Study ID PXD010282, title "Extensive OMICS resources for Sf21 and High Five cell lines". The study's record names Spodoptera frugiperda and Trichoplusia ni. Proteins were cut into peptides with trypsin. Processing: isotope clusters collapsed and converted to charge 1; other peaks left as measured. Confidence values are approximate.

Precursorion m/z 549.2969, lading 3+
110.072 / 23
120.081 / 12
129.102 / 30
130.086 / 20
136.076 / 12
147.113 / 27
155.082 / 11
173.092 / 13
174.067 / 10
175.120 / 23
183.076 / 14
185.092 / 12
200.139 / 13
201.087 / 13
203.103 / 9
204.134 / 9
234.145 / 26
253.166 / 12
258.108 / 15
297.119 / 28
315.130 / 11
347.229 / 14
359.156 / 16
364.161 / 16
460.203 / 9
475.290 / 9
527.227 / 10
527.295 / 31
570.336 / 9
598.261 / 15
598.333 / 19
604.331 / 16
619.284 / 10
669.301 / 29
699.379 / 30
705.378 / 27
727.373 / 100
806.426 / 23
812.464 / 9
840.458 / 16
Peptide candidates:
#1 IRQEAELTTEQISK, secure
Molecular formula: C69H120N20O26
Monoisotopic mass: 1644.8683 Da
Intensity explained: 69%
Bond coverage: 10 of 13
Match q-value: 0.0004
Fragment annotation: [(147.113, "y1 +K"), (234.145, "y2 +S"), (347.229, "y3 +I"), (475.290, "y4 +Q"), (604.331, "y5 +E"), (705.378, "y6 +T"), (806.426, "y7 +T"), (527.295, "b4"), (598.333, "b5 +A"), (727.373, "b6 +E"), (840.458, "b7 +L"), (129.102, "y1-H2O"), (130.086, "y1-NH3"), (253.166, "b2-NH3"), (570.336, "a5"), (699.379, "a6"), (812.464, "a7"), (173.092, "internal EA-CO"), (183.076, "internal EA-H2O"), (185.092, "internal TT-H2O"), (201.087, "internal EA"), (203.103, "internal TT"), (258.108, "internal QE"), (359.156, "internal TEQ"), (460.203, "internal TTEQ")]